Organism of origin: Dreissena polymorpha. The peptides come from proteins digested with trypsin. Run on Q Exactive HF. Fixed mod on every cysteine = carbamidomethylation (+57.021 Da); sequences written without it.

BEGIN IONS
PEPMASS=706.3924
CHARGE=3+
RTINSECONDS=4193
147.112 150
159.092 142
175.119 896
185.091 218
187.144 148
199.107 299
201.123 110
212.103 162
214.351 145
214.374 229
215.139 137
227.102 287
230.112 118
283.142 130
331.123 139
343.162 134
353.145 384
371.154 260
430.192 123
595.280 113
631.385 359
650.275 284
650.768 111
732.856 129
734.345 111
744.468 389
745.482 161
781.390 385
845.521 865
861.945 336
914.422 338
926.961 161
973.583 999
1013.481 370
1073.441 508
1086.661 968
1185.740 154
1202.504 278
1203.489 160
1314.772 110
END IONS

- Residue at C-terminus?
  Arginine [R].

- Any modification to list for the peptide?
  None.

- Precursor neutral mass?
  2116.155 Da. Working: subtract the proton mass 1.00728 from the m/z, then multiply by 3.

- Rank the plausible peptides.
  {"QTGTLTSNEVIQTLNTIKR": 0.99}

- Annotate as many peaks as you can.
  * 973.58 = y8
* 1086.66 = y9
* 175.12 = y1
* 845.52 = y7
* 744.47 = y6
* 1013.48 = b10-H2O
* 631.39 = y5
* 914.42 = b9-H2O
* 371.15 = b4-NH3
* 212.10 = b2-H2O
* 1185.74 = y10
* 187.14 = internal TL-CO
* 331.12 = internal SNE
* 215.14 = internal TL
* 343.16 = internal NEV
* 430.19 = internal SNEV
* 230.11 = b2
* 1314.77 = y11

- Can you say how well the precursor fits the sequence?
  Referenced to the computed m/z of 706.3902, the error is +3.1 ppm.

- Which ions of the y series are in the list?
  y1, y5, y6, y7, y8, y9, y10 and y11.